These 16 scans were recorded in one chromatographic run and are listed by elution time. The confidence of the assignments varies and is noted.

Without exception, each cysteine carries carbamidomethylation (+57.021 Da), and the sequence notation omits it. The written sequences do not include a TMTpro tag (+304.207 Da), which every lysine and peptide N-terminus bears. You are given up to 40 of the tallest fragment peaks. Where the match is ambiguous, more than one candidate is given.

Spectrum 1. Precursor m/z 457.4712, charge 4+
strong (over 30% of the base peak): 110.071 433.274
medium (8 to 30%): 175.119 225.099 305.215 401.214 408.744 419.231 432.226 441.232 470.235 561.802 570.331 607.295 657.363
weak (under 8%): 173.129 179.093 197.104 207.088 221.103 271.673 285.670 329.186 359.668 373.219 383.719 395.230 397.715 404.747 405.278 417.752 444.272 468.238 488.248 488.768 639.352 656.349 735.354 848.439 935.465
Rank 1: QHSHSIQHS[+79.9663]PER
Reliability: 99%
Other contenders: none
Modified residues: phosphorylation on S9 | Formula: C67[13C]7H117N24[15N]2O26P | Monoisotopic mass: 1825.8545 Da | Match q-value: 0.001 | Neutral mass: 1825.856 Da | Residues the ladder does not order: I6-Q7, H8-S9, P10-E11
Fragment annotation: 110.071 -> imm(H), 175.119 -> y1, 197.104 -> internal-HS-CO, 207.088 -> internal-HS-H2O, 225.099 -> internal-HS, 285.670 -> b2++, 305.215 -> intact tag, 329.186 -> b3++, 397.715 -> b4++, 401.214 -> y3, 405.278 -> a1, 432.226 -> b5-H2O++, 433.274 -> b1, 441.232 -> b5++, 468.238 -> y8-H3PO4++, 470.235 -> y4-H3PO4, 488.768 -> b6-H2O++, 561.802 -> b7++, 570.331 -> b2, 607.295 -> y5-H3PO4, 639.352 -> b3-H2O, 657.363 -> b3, 735.354 -> y6-H3PO4, 848.439 -> y7-H3PO4, 935.465 -> y8-H3PO4

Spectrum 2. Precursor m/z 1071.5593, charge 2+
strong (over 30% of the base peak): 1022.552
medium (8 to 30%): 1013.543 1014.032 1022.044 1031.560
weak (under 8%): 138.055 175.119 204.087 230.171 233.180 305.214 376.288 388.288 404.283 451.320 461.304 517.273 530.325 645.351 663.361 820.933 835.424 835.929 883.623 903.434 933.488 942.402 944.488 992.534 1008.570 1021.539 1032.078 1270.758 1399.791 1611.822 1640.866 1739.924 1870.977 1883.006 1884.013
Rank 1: VGS[+79.9663]DEEEEKK
Reliability: 90%
Other contenders: none
Modified residues: phosphorylation on S3 | Formula: C70[13C]21H152N15[15N]6O34P | Monoisotopic mass: 2141.1075 Da | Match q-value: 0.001 | Neutral mass: 2141.104 Da | Residues the ladder does not order: S3-D4
Fragment annotation: 305.214 -> intact tag, 376.288 -> a1, 404.283 -> b1, 451.320 -> y1, 461.304 -> b2, 530.325 -> b3-H3PO4, 645.351 -> b4-H3PO4, 820.933 -> y9-H3PO4++, 883.623 -> y2, 903.434 -> b6-H3PO4, 1270.758 -> y5, 1399.791 -> y6, 1640.866 -> y9-H3PO4

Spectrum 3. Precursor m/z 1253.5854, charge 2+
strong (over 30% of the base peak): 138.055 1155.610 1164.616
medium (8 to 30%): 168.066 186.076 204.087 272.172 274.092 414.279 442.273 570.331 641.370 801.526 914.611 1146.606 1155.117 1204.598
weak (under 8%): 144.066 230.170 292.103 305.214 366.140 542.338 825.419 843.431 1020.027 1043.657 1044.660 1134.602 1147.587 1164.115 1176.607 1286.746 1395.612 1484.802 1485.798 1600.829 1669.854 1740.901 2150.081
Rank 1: HQAS[+79.9663]DS[+79.9663]ENEELPKPR picked at isotope +1
Reliability: 98%
Other contenders: none
Modified residues: phosphorylation on S4 and phosphorylation on S6 | Formula: C87[13C]14H165N25[15N]4O40P2 | Monoisotopic mass: 2504.1595 Da | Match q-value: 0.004 | Neutral mass: 2505.156 Da (M+1 peak) | Residues the ladder does not order: S4-E7, N8-E9, P12-K13, P14-R15
Fragment annotation: 272.172 -> y2, 305.214 -> intact tag, 414.279 -> a1, 442.273 -> b1, 542.338 -> a2, 570.331 -> b2, 641.370 -> b3, 801.526 -> y4, 825.419 -> b5-H3PO4, 914.611 -> y5, 1043.657 -> y6, 1044.660 -> y6 isotope, 1286.746 -> y8, 1484.802 -> y10-H3PO4, 1485.798 -> y10-H3PO4 isotope

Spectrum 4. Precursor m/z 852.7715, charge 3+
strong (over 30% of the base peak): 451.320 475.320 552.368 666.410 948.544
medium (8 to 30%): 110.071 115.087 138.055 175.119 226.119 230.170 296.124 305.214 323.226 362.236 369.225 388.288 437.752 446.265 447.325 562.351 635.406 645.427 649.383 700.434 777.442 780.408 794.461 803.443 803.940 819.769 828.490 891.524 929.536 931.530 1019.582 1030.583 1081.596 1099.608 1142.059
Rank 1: GIPQQTTS[+79.9663]PENAGPQNTK
Reliability: 98%
Other contenders: none
Modified residues: phosphorylation on S8 | Formula: C93[13C]14H177N26[15N]4O39P | Monoisotopic mass: 2555.2878 Da | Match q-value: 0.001 | Neutral mass: 2555.293 Da | Residues the ladder does not order: P3-Q4, S8-N11, P14-Q15
Fragment annotation: 226.119 -> internal-PQ, 305.214 -> intact tag, 362.236 -> b1, 437.752 -> y5-NH3++, 446.265 -> y5++, 447.325 -> a2, 451.320 -> y1, 475.320 -> b2, 552.368 -> y2, 649.383 -> y3-NH3, 666.410 -> y3, 700.434 -> b4, 777.442 -> y4-NH3, 828.490 -> b5, 891.524 -> y5, 929.536 -> b6, 948.544 -> y6, 1019.582 -> y7, 1030.583 -> b7, 1099.608 -> b8-H3PO4

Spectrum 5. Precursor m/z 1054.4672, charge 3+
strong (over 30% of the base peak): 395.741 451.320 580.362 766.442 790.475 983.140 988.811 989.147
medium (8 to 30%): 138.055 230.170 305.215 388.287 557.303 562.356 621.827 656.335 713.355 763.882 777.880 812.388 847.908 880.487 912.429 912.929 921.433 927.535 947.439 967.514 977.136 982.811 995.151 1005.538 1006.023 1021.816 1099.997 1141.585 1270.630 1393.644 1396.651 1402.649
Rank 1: TRLDHGEES[+79.9663]NES[+79.9663]AESSSNWEK picked at isotope +1
Reliability: 80%
Other contenders: TRLDHGEES[+79.9663]NESAESS[+79.9663]SNWEK picked at isotope +1 (10%); TRLDHGEES[+79.9663]NESAES[+79.9663]SSNWEK picked at isotope +1 (5%)
Localization is not certain.
Neutral mass: 3160.380 Da (M+1 peak)
Fragment annotation (best match): 305.215 -> intact tag, 395.741 -> b4++, 451.320 -> y1, 557.303 -> b7++, 562.356 -> y2-H2O, 580.362 -> y2, 621.827 -> b8++, 656.335 -> b9-H3PO4++, 713.355 -> b10-H3PO4++, 766.442 -> y3, 777.880 -> b11-H3PO4++, 790.475 -> b4, 880.487 -> y4, 927.535 -> b5, 967.514 -> y5, 1141.585 -> y7, 1270.630 -> y8

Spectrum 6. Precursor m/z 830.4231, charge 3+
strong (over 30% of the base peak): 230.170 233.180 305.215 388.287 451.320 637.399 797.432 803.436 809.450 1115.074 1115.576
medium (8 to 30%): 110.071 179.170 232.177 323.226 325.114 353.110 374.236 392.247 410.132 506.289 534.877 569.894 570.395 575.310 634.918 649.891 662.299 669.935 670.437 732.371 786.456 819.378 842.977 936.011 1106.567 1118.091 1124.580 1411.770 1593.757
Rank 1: SNS[+79.9663]EDSSVGKGDWK picked at isotope +1
Reliability: 98%
Other contenders: none
Modified residues: phosphorylation on S3 | Formula: C85[13C]21H170N21[15N]6O38P | Monoisotopic mass: 2487.2464 Da | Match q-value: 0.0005 | Neutral mass: 2488.247 Da (M+1 peak) | Residues the ladder does not order: S3-D5, S6-V8, G9-K10, G11-D12
Fragment annotation: 305.215 -> intact tag, 392.247 -> b1, 451.320 -> y1, 506.289 -> b2, 575.310 -> b3-H3PO4, 637.399 -> y2, 649.891 -> y6++, 786.456 -> y9++, 797.432 -> p-H3PO4+++, 809.450 -> y4, 819.378 -> b5-H3PO4

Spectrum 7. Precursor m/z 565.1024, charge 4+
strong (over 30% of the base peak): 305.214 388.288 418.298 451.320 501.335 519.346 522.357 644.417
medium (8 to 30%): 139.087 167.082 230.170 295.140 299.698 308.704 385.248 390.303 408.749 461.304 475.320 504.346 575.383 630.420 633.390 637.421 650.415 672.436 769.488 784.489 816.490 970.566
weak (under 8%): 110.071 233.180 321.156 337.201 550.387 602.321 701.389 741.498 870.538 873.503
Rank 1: ITPPAAKPGS[-18.0106]PQAK
Reliability: 85%
Other contenders: none
Modified residues: dehydration on S10 | Formula: C85[13C]21H176N20[15N]6O26 | Monoisotopic mass: 2256.3776 Da | Neutral mass: 2256.380 Da | Residues the ladder does not order: P3-A5, A6-K7, P8-G9, S10-P11
Fragment annotation: 139.087 -> internal-S[-18.0106]P-CO, 167.082 -> internal-S[-18.0106]P, 295.140 -> internal-S[-18.0106]PQ, 305.214 -> intact tag, 321.156 -> internal-PGS[-18.0106]P, 390.303 -> a1, 408.749 -> y5++, 418.298 -> b1, 451.320 -> y1, 501.335 -> b2-H2O, 504.346 -> y2-H2O, 519.346 -> b2, 522.357 -> y2, 575.383 -> internal-AAK, 633.390 -> y3-NH3, 644.417 -> b7++, 650.415 -> y3, 672.436 -> internal-PAAK, 769.488 -> internal-PPAAK, 784.489 -> b5, 816.490 -> y5, 970.566 -> y7

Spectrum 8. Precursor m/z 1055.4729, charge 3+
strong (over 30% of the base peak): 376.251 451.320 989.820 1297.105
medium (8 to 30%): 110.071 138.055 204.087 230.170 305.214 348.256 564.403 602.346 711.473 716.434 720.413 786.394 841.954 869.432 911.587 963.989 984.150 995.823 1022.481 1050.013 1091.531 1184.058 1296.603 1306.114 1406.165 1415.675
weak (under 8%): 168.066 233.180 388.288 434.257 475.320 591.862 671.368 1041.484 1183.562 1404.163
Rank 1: APES[+79.9663]DT[+79.9663]GDEDQDQERDTVFLK picked at isotope +1
Reliability: 99%
Other contenders: none
Modified residues: phosphorylation on S4 and phosphorylation on T6 | Formula: C114[13C]14H203N29[15N]4O55P2 | Monoisotopic mass: 3162.3929 Da | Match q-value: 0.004 | Neutral mass: 3163.397 Da (M+1 peak) | Residues the ladder does not order: P2-E3, S4-T6, G7-D8, E9-D10, Q11-D12, Q13-E14, R15-D16, T17-V18
Fragment annotation: 305.214 -> intact tag, 348.256 -> a1, 376.251 -> b1, 451.320 -> y1, 564.403 -> y2, 591.862 -> y7++, 602.346 -> b3, 671.368 -> b4-H3PO4, 711.473 -> y3, 720.413 -> y9++, 786.394 -> b5-H3PO4, 841.954 -> y11++, 911.587 -> y5, 963.989 -> y13++, 1022.481 -> p-H3PO4+++, 1050.013 -> y15++, 1091.531 -> y16-H3PO4++

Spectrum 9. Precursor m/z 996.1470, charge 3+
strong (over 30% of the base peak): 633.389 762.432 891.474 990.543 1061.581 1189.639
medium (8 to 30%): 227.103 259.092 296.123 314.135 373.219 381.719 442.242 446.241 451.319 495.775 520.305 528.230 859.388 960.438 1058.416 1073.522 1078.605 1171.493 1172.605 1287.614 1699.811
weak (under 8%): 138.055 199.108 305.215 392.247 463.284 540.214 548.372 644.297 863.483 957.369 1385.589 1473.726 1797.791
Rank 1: SAGLEEVAQPESVDVITSQSDS[+79.9663]PTR
Reliability: 99%
Other contenders: none
Modified residues: phosphorylation on S22 | Formula: C115[13C]7H202N31[15N]2O51P | Monoisotopic mass: 2985.4141 Da | Neutral mass: 2985.419 Da | Residues the ladder does not order: P10-V13, D14-V15, S18-D21, P23-R25
Fragment annotation: 199.108 -> internal-PT, 227.103 -> internal-PE, 259.092 -> internal-EE, 296.123 -> internal-PES-H2O, 305.215 -> intact tag, 314.135 -> internal-PES, 373.219 -> y3, 392.247 -> b1, 442.242 -> y4-H3PO4, 463.284 -> b2, 520.305 -> b3, 528.230 -> internal-PESVD, 540.214 -> y4, 633.389 -> b4, 644.297 -> y6-H3PO4, 762.432 -> b5, 859.388 -> y8-H3PO4, 863.483 -> a6, 891.474 -> b6, 957.369 -> y8, 960.438 -> y9-H3PO4, 990.543 -> b7, 1058.416 -> y9, 1061.581 -> b8, 1073.522 -> y10-H3PO4, 1171.493 -> y10, 1172.605 -> b9-NH3, 1189.639 -> b9, 1287.614 -> y12-H3PO4, 1385.589 -> y12, 1473.726 -> y14-H3PO4, 1797.791 -> y16

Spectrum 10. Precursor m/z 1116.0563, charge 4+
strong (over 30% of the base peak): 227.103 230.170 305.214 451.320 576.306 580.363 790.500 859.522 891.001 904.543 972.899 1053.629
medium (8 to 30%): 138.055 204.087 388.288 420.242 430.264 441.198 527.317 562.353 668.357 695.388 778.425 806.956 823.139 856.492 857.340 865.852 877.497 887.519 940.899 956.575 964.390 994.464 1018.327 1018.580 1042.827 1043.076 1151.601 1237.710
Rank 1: DSISAVSSEKVS[+79.9663]PSKS[+79.9663]PSLS[+79.9663]PSPPS[+79.9663]PLEK
Reliability: 45%
Other contenders: DSISAVSSEKVS[+79.9663]PSKS[+79.9663]PS[+79.9663]LSPSPPS[+79.9663]PLEK (15%); DSISAVSSEKVS[+79.9663]PS[+79.9663]KS[+79.9663]PSLSPSPPS[+79.9663]PLEK (10%); DSISAVSSEKVS[+79.9663]PS[+79.9663]KSPSLS[+79.9663]PSPPS[+79.9663]PLEK (10%)
Localization is not certain.
Neutral mass: 4460.196 Da
Fragment annotation (best match): 305.214 -> intact tag, 420.242 -> b1, 430.264 -> y5-H3PO4++, 451.320 -> y1, 527.317 -> y7-H3PO4++, 562.353 -> y2-H2O, 576.306 -> y7++, 580.363 -> y2, 778.425 -> b5, 790.500 -> y4, 806.956 -> b10++, 856.492 -> b11++, 859.522 -> y5-H3PO4, 877.497 -> b6, 891.001 -> b12-H3PO4++, 956.575 -> y6-H3PO4, 1053.629 -> y7-H3PO4, 1151.601 -> y7, 1237.710 -> y9-H3PO4

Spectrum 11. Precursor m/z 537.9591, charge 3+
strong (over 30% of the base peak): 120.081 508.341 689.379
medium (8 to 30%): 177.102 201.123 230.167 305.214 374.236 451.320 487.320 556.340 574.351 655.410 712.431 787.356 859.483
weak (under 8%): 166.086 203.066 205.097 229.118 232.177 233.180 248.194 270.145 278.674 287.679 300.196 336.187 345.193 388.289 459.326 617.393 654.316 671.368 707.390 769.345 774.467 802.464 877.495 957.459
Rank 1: S[+79.9663]LSDIGFGK
Reliability: 99%
Other contenders: none
Modified residues: phosphorylation on S1 | Formula: C57[13C]14H117N12[15N]4O23P | Monoisotopic mass: 1610.8566 Da | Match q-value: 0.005 | Neutral mass: 1610.855 Da | Residues the ladder does not order: S1-D4
Fragment annotation: 120.081 -> imm(F), 177.102 -> internal-GF-CO, 201.123 -> internal-LS, 203.066 -> internal-SD, 205.097 -> internal-GF, 229.118 -> internal-DI, 305.214 -> intact tag, 451.320 -> y1, 487.320 -> b2-H3PO4, 508.341 -> y2, 574.351 -> b3-H3PO4, 654.316 -> b3-H2O, 655.410 -> y3, 689.379 -> b4-H3PO4, 712.431 -> y4, 769.345 -> b4-H2O, 787.356 -> b4, 802.464 -> b5-H3PO4, 859.483 -> b6-H3PO4, 957.459 -> b6

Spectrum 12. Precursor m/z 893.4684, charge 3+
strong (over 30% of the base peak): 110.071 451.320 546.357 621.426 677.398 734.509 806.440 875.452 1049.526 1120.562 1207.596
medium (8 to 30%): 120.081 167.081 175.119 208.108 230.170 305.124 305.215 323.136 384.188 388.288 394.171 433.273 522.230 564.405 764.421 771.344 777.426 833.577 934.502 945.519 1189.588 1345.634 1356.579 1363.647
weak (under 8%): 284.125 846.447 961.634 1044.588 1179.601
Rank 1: QLMEQDASSS[+79.9663]PSAQVIGLK picked at isotope +1
Reliability: 80%
Other contenders: QLMEQDASSSPS[+79.9663]AQVIGLK picked at isotope +1 (10%); QLMEQDASS[+79.9663]SPSAQVIGLK picked at isotope +1 (5%)
Localization is not certain.
Neutral mass: 2677.383 Da (M+1 peak)
Fragment annotation (best match): 305.215 -> intact tag, 384.188 -> internal-PSAQ, 433.273 -> b1, 451.320 -> y1, 546.357 -> b2, 564.405 -> y2, 621.426 -> y3, 677.398 -> b3, 734.509 -> y4, 806.440 -> b4, 833.577 -> y5, 934.502 -> b5, 961.634 -> y6, 1049.526 -> b6, 1120.562 -> b7, 1179.601 -> a8, 1189.588 -> b8-H2O, 1207.596 -> b8, 1363.647 -> b10-H3PO4

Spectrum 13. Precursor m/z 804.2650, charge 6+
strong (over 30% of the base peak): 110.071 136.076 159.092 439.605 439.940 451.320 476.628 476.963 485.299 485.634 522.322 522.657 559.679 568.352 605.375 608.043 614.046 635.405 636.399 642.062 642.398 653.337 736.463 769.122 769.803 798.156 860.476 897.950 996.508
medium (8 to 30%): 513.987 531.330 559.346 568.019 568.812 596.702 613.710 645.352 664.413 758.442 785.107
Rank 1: RLSNVS[+79.9663]LPGPGLSVPRPLQPEYVALPSEESHVHQEPSK picked at isotope +1
Reliability: 20%
Other contenders: RLSNVSLPGPGLS[+79.9663]VPRPLQPEYVALPSEESHVHQEPSK picked at isotope +1 (15%)
Localization is not certain.
Neutral mass: 4819.546 Da (M+1 peak)
Fragment annotation (best match): 110.071 -> imm(H), 136.076 -> imm(Y), 451.320 -> y1, 568.812 -> b7-H2O++, 635.405 -> y3, 758.442 -> b4-NH3, 785.107 -> b19+++, 860.476 -> b21+++, 897.950 -> y13++

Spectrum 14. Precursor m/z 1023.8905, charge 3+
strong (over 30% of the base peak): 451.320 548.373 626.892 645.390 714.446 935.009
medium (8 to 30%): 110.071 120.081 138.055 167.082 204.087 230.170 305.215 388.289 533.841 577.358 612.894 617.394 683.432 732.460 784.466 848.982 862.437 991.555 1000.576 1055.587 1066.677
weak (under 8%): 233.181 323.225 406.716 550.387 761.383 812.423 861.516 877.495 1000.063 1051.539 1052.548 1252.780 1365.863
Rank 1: SKLESVISDEGDLQFPS[+79.9663]PK picked at isotope +1
Reliability: 99%
Other contenders: none
Modified residues: phosphorylation on S17 | Formula: C115[13C]21H222N25[15N]6O45P | Monoisotopic mass: 3067.6300 Da | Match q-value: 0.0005 | Neutral mass: 3068.650 Da (M+1 peak) | Residues the ladder does not order: S1-E4, S8-D9, P16-S17
Fragment annotation: 120.081 -> imm(F), 305.215 -> intact tag, 406.716 -> y4++, 451.320 -> y1, 533.841 -> b4++, 548.373 -> y2, 577.358 -> b5++, 617.394 -> y3-H3PO4, 626.892 -> b6++, 683.432 -> b7++, 714.446 -> y4-H3PO4, 784.466 -> b9++, 812.423 -> y4, 848.982 -> b10++, 861.516 -> y5-H3PO4, 877.495 -> b11++, 935.009 -> b12++, 991.555 -> b13++, 1055.587 -> b14++, 1066.677 -> b4, 1252.780 -> b6, 1365.863 -> b7

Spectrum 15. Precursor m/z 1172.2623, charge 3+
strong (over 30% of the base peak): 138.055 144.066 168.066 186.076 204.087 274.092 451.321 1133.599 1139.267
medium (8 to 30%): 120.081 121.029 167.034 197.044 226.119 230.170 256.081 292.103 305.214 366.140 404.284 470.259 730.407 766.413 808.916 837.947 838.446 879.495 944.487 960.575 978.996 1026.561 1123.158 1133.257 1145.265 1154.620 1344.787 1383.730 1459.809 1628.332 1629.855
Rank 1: VTGGLLDRLDDS[+79.9663]PDQCRDSITSYLK picked at isotope +2
Reliability: 80%
Other contenders: none
Neutral mass: 3513.765 Da (M+2 peak)
Fragment annotation: 305.214 -> intact tag, 404.284 -> b1, 451.321 -> y1, 730.407 -> b11++, 837.947 -> y11++, 838.446 -> y11++ isotope, 960.575 -> b7, 1344.787 -> b10, 1459.809 -> b11

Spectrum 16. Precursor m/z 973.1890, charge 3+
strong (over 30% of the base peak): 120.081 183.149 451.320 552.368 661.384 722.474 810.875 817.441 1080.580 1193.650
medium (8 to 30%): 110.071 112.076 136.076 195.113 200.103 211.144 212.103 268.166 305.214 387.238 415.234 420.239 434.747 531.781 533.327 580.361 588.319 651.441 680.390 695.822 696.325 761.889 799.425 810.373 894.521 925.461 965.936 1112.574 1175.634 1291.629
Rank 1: DLQSS[+79.9663]PPSLPLGFLGEGDAVTK picked at isotope +1
Reliability: 75%
Other contenders: DLQS[+79.9663]SPPSLPLGFLGEGDAVTK picked at isotope +1 (15%)
Localization is not certain.
Neutral mass: 2916.545 Da (M+1 peak)
Fragment annotation (best match): 120.081 -> imm(F), 183.149 -> internal-LP-CO, 195.113 -> internal-PP, 211.144 -> internal-LP, 268.166 -> internal-PLG, 305.214 -> intact tag, 415.234 -> internal-PLGF, 420.239 -> b1, 451.320 -> y1, 533.327 -> b2, 552.368 -> y2, 651.441 -> y3, 661.384 -> b3, 722.474 -> y4, 817.441 -> b5-H3PO4, 894.521 -> y6, 1080.580 -> y8, 1291.629 -> b9-H2O

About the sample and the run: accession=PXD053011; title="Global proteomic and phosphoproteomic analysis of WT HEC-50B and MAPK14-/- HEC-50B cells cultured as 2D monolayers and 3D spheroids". The sample comes from Homo sapiens. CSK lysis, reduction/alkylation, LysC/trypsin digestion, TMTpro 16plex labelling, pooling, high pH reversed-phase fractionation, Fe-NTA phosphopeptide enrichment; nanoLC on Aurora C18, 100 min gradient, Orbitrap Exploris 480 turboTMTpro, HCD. Sample details: strain: HEC-50B; material: cells; time: 12 days culture; extract: phosphopeptides (Fe-NTA enrichment); mixed conditions: wild type and MAPK14 knockout, 2D monolayer and 3D spheroid; fraction: 4. The digest was prepared with trypsin. These are HCD spectra acquired on Orbitrap Exploris 480.